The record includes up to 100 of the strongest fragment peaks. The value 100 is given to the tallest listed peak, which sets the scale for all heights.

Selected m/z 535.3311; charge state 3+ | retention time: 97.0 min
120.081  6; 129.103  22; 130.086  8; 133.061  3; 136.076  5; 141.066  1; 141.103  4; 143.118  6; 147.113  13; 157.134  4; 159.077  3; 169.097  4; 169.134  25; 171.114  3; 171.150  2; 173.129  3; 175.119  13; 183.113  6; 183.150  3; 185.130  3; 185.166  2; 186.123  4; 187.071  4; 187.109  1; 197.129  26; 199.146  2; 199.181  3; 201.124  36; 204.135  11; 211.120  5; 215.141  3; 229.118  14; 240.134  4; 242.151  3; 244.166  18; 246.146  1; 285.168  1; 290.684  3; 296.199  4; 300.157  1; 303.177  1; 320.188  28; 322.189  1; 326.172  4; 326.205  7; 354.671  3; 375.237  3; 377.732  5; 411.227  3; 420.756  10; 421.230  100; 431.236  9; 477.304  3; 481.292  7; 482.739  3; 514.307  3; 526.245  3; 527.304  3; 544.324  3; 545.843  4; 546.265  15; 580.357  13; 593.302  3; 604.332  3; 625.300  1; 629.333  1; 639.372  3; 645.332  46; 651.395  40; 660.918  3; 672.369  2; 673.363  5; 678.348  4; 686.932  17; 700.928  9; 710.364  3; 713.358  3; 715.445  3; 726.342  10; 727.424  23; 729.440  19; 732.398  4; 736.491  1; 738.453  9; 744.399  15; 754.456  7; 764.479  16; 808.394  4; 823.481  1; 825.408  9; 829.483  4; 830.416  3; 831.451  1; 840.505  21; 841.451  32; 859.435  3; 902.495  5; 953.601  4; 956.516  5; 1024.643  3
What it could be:
1. (cam)-ARPVVAIIGRPNVGK	possible, 60%
Measured neutral mass: 1602.971 Da
Matched peaks: {"y1": 147.113, "y2": 204.135, "y5": 514.307, "y7": 727.424, "y8": 840.505, "y8^2": 420.756, "y9": 953.601, "y9^2": 477.304, "y10": 1024.643, "y14^2": 738.453, "b2": 285.168, "b4": 481.292, "b5": 580.357, "b5^2": 290.684, "b6": 651.395, "b6^2": 326.205, "b7": 764.479, "b10^2": 545.843, "b13^2": 700.928, "b14^2": 729.440, "y1-H2O": 129.103, "y1-NH3": 130.086, "y2-H2O": 186.123, "y2-NH3": 187.109, "y8-NH3": 823.481, "internal PVV": 296.199}

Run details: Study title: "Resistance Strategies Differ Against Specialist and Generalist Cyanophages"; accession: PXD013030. Conditions of this sample: organism: Synechococcus; treatment: cyanophage infection. Proteolytic enzyme: trypsin. Note that the data were acquired on Q Exactive with HCD fragmentation.